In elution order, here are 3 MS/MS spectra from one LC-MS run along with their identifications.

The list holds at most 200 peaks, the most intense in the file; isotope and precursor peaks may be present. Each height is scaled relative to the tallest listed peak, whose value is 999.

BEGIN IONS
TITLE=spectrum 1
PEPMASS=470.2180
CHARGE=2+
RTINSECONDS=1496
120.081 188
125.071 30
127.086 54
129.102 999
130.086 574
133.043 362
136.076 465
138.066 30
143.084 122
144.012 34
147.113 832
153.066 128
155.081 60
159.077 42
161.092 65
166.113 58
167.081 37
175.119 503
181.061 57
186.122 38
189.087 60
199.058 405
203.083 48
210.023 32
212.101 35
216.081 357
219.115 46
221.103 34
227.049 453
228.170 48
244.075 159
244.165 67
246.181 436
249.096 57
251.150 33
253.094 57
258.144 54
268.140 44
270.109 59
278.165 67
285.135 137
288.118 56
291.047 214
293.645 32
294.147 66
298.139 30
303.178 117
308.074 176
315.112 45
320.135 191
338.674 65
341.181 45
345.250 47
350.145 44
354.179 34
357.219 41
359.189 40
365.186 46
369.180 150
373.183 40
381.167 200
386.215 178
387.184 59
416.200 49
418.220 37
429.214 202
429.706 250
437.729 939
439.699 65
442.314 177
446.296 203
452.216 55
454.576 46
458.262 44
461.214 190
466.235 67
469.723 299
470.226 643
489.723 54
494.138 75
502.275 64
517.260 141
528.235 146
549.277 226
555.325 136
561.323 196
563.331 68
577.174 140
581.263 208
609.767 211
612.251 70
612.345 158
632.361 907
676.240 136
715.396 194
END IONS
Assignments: 147.113 y1, 246.181 y2, 345.250 y3, 446.296 y4, 561.323 y5, 632.361 y6, 308.074 b2, 494.138 b4, 129.102 y1-H2O, 130.086 y1-NH3, 228.170 y2-H2O, 715.396 y7-CH4SO, 244.075 b2-CH4SO, 315.112 b3-CH4SO, 577.174 b5-H2O, 676.240 b6-H2O, 133.043 a1, 461.214 parent-H2O++, 270.109 ADT-H2O internal, 288.118 ADT internal, 387.184 ADTV internal
Call: C(cam)M(ox)ADTVVK - 99%
Calculated mass: 938.4201 Da; Precursor mass error: +1.4 ppm; Bonds covered: 6 of 7

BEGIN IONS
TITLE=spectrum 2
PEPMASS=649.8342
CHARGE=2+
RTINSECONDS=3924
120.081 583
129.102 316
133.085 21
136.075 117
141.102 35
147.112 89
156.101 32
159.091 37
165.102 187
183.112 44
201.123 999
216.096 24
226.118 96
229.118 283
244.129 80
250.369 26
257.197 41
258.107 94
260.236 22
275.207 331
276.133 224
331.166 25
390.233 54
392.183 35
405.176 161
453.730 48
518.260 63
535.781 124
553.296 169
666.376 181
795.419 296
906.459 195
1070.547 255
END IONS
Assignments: 147.112 y1, 275.207 y2, 390.233 y3, 553.296 y4, 666.376 y5, 795.419 y6, 1070.547 y8, 535.781 y8++, 229.118 b2, 129.102 y1-H2O, 257.197 y2-H2O, 906.459 y7-NH3, 453.730 y7-NH3++, 201.123 a2, 244.129 DK internal, 258.107 QE internal, 276.133 FQ internal, 405.176 FQE internal, 518.260 IFQE internal, 120.081 Imm-F, 136.075 Imm-Y
Call: DIFQEIYDKK - 99%
Calculated mass: 1297.6554 Da; Precursor mass error: -1.2 ppm; Bonds covered: 7 of 9

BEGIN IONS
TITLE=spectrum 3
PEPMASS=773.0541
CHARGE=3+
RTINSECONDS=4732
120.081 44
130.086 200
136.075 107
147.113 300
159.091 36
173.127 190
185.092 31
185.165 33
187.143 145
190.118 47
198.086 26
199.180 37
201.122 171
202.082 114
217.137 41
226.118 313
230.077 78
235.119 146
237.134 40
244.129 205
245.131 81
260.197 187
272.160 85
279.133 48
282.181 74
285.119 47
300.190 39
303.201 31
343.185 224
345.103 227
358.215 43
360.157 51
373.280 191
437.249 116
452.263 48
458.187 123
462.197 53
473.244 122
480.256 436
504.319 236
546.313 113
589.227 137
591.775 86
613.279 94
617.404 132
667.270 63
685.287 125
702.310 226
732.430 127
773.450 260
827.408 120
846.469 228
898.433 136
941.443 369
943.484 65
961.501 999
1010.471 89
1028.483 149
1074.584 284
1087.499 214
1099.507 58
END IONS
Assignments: 147.113 y1, 260.197 y2, 373.280 y3, 187.143 y3++, 504.319 y4, 617.404 y5, 732.430 y6, 846.469 y7, 282.181 b3, 130.086 y1-NH3, 358.215 IML internal, 360.157 DIM internal, 473.244 DIML internal, 136.075 Imm-Y
Call: ALPHPDYNPLDHTNDIMLLK - 90%
Calculated mass: 2316.1573 Da; Precursor mass error: -7.2 ppm; Bonds covered: 8 of 19

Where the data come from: The analysed material came from Mus musculus. Peptides were generated by digestion with trypsin. Instrument = Q Exactive.